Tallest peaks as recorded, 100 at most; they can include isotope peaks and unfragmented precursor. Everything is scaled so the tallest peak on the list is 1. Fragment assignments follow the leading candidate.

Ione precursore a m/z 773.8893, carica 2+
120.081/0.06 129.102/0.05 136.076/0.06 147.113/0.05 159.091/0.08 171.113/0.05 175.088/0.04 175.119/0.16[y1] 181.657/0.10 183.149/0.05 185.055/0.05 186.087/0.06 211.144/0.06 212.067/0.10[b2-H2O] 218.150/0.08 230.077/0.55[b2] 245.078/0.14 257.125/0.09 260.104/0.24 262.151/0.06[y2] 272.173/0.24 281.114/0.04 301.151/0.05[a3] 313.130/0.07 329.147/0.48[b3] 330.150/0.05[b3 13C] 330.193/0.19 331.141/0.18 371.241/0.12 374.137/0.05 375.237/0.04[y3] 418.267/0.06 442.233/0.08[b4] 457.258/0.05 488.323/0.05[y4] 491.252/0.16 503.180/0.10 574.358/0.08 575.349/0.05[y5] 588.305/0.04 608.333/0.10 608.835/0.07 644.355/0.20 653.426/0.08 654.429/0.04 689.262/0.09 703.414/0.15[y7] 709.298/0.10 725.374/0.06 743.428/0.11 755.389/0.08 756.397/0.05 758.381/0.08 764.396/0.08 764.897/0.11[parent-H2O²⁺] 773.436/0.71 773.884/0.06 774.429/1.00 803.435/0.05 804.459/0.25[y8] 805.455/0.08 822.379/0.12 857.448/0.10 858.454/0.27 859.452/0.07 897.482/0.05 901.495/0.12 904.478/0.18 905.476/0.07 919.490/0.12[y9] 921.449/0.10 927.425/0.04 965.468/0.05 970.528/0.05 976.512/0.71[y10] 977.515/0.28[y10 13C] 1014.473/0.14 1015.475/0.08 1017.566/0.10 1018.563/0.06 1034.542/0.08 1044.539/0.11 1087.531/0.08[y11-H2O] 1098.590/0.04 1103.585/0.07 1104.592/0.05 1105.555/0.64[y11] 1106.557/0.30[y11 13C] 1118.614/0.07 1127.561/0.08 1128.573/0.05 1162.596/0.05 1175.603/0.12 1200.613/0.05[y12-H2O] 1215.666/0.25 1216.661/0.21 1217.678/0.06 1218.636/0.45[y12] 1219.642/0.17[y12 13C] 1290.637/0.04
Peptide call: DNVLEGDTGASLLSR
How sure: near certain
Modified residues: none
Calculated mass: 1545.7635 Da
Error: +0.4 ppm
Intensity explained: 37%
Protein's organism: Mycobacterium tuberculosis
Measured neutral mass: 1545.764 Da

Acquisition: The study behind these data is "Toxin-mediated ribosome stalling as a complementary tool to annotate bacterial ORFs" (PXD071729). The biological source of the sample is Mycobacterium tuberculosis H37Rv. The enzyme used for digestion was trypsin. The instrument was Orbitrap Eclipse.